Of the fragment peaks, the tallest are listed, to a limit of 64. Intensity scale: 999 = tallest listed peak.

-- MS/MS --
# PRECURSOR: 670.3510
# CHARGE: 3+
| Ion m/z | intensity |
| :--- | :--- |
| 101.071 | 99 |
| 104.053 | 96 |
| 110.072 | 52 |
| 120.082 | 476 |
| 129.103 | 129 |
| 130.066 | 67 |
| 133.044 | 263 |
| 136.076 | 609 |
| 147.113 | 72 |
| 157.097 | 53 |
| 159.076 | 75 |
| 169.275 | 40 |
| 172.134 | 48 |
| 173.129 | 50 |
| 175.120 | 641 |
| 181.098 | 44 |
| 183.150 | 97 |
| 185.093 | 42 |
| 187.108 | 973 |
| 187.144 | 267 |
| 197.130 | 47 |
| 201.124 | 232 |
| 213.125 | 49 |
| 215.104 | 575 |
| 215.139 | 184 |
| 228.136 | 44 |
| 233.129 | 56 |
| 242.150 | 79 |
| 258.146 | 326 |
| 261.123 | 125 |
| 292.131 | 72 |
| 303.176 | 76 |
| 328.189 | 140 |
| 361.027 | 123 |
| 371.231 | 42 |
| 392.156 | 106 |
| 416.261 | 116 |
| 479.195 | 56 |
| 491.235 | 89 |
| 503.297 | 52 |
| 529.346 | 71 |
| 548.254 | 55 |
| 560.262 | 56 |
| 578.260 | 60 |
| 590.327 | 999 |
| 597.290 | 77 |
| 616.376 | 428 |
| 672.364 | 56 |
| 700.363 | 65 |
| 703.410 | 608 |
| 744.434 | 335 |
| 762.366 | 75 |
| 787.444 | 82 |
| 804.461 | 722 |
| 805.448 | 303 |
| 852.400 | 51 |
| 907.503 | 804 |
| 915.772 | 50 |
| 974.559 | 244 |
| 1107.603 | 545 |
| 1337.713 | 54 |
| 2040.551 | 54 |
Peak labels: 175.120 y1, 503.297 y4, 590.327 y5, 703.410 y6, 804.461 y7, 974.559 y9, 159.076 b2, 258.146 b3, 371.231 b4, 762.366 b7, 787.444 y7-NH3, 597.290 b6-H2O, 328.189 int(VID), 120.082 F immonium, 133.044 C(cam) immonium
First choice: TGVIDEFLC[Carbamidomethyl]GLTLSNTLR
Reliability: confident, 99%
Mods: carbamidomethylation on C9
Molecular formula: C87H145N23O29S
Theoretical neutral mass: 2008.0299 Da
Matched intensity: 38%
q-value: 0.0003
Organism: Trypanosoma brucei
Neutral mass: 2008.031 Da
Order not fixed by the main ion series: T1-G2, D5-F7, L8-C9, G10-L11, N15-L17

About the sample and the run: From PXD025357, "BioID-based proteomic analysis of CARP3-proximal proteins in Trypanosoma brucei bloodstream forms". The sample was sourced from Trypanosoma brucei. The digestion used trypsin. The experiment used Q Exactive as its mass spectrometer. The software merged each recognised isotope cluster into one peak at charge 1.